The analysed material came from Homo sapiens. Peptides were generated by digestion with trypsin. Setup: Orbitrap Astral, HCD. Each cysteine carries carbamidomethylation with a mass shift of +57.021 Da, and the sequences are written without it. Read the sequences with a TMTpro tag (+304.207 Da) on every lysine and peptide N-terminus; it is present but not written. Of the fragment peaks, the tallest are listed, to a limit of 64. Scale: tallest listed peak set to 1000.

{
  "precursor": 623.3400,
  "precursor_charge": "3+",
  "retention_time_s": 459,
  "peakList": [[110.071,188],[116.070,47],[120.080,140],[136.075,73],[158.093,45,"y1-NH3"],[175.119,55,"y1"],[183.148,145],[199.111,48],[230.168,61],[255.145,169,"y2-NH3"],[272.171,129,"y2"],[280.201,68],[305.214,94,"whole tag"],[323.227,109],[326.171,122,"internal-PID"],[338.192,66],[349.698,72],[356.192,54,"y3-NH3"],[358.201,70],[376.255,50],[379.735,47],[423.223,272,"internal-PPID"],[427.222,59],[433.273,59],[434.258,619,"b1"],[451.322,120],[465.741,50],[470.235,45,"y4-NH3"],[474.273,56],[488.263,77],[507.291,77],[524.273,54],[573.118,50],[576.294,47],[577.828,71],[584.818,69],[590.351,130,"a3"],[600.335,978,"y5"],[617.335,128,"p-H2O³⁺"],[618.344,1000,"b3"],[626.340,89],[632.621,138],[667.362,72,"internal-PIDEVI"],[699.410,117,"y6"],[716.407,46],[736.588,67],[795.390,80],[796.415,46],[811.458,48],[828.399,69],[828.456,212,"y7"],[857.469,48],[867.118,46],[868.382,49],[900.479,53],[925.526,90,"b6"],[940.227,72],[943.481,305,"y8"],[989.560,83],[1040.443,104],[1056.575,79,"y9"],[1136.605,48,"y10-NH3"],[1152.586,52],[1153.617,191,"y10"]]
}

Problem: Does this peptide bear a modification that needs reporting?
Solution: Modifications to report: none.

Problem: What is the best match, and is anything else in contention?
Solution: EPSPPIDEVINTPR [firm]

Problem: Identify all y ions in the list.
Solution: y1, y2, y5, y6, y7, y8, y9 and y10.